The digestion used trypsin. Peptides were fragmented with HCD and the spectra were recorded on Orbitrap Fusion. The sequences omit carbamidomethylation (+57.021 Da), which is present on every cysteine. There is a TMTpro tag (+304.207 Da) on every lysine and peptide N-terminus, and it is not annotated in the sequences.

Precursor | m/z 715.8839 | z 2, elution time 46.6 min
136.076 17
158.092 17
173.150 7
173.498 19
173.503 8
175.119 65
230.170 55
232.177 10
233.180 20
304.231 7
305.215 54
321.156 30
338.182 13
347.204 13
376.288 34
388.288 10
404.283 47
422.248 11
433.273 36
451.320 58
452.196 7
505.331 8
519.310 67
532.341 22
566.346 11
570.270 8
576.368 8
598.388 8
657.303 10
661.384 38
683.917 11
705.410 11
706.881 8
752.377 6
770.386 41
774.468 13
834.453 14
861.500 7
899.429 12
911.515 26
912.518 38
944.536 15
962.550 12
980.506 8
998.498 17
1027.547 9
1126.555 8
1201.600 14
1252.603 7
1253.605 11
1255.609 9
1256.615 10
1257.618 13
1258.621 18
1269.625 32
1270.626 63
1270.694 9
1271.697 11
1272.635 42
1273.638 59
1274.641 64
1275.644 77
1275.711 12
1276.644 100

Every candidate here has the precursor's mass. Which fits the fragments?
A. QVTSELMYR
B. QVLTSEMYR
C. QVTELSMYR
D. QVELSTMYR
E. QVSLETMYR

Selected: D, QVELSTMYR.

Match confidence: 99%
Fragment matches: Imm-Y = 136.08; y1-NH3 = 158.09; y1 = 175.12; tag ion = 305.22; y2-NH3 = 321.16; y2 = 338.18; b1 = 433.27; y3-NH3 = 452.20; b2 = 532.34; y4 = 570.27; y5 = 657.30; b3 = 661.38; parent-H2O++ = 706.88; y6-H2O = 752.38; y6 = 770.39; b4 = 774.47; b5 = 861.50; y7 = 899.43; b6-H2O = 944.54; b6 = 962.55; y8 = 998.50